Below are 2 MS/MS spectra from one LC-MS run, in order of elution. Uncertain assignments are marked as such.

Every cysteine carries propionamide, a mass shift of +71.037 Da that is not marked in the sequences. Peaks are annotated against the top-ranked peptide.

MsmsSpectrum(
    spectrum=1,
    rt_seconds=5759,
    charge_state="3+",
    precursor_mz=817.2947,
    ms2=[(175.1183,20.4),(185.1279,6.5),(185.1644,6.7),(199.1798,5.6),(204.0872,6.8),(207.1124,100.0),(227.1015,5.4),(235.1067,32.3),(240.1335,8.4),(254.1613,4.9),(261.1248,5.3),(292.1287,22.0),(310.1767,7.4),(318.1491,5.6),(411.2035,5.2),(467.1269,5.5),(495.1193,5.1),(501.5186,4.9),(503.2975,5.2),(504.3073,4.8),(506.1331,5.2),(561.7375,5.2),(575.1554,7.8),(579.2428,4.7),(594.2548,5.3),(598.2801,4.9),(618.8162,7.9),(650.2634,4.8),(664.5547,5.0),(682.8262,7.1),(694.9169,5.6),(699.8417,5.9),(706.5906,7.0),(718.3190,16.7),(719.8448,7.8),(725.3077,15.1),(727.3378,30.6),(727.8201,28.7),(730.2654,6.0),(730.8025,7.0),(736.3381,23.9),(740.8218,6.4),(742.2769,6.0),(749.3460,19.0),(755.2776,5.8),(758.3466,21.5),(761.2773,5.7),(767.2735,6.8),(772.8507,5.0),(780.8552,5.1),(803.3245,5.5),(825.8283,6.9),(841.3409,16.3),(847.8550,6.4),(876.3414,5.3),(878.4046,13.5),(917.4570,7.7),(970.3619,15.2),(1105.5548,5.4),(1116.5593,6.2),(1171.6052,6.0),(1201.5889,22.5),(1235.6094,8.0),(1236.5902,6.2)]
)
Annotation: none
Sequence: unassigned
Neutral mass: 2448.862 Da

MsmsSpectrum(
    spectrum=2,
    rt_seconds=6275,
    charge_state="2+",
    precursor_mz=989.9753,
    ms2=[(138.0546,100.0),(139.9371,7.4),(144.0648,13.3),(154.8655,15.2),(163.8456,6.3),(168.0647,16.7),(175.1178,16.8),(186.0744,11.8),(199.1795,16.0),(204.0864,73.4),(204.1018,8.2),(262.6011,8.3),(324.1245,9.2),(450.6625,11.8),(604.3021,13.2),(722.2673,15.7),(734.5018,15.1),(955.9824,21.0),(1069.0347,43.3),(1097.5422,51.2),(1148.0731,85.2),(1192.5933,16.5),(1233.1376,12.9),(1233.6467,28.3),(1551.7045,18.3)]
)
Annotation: none
Sequence: no confident match
Neutral mass: 1977.936 Da

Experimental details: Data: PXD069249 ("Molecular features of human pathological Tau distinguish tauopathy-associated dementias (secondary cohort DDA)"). Source species: Homo sapiens. The sample: material: brain tissue, Brodmann area 39; extract: sarkosyl-insoluble fraction; clinical group: corticobasal degeneration. Protein cleavage by trypsin. For these measurements the instrument was Q Exactive HF and fragmentation was done by HCD.